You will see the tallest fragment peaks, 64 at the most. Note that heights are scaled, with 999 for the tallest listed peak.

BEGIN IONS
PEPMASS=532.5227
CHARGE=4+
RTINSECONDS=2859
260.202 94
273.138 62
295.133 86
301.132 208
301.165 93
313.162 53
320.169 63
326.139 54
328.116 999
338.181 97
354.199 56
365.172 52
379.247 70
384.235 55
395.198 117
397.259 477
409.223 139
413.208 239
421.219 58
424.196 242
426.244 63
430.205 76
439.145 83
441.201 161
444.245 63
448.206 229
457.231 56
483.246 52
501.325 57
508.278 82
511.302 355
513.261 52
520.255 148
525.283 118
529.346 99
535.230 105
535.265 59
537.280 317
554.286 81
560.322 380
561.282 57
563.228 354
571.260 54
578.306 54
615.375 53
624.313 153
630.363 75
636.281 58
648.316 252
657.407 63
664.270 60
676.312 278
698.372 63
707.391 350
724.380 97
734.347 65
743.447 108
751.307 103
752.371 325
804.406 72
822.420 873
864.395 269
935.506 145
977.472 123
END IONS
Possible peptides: {"SQISHAQPDDLIDFYHLK": "90%"}
Mods: none
Elemental formula: C96H143N25O30
Calculated monoisotopic mass: 2126.0433 Da
Error: +8.7 ppm
From protein: Coatomer subunit beta (LOC123443546, A0A8I6WRC9)
Species: Hordeum vulgare
Order not fixed by the main ion series: S1-A6, P8-L11, L17-K18
Ion assignments: 260.202 [y2]; 328.116 [internal-PDD]; 354.199 [y5^2+]; 379.247 [y3-H2O]; 397.259 [y3]; 409.223 [internal-ISHA]; 424.196 [internal-SHAQ]; 441.201 [internal-PDDL]; 457.231 [internal-DDLI]; 535.265 [b5-H2O]; 554.286 [internal-PDDLI]; 560.322 [y4]; 561.282 [internal-FYHL]; 563.228 [internal-DFYH]; 624.313 [b6]; 707.391 [y5]; 724.380 [a7]; 752.371 [b7]; 804.406 [y6-H2O]; 822.420 [y6]; 935.506 [y7]

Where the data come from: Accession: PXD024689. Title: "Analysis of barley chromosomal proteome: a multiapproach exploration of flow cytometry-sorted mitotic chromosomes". Sample source (organism): Hordeum vulgare. The protease used was trypsin. Mass spectrometer used: maXis.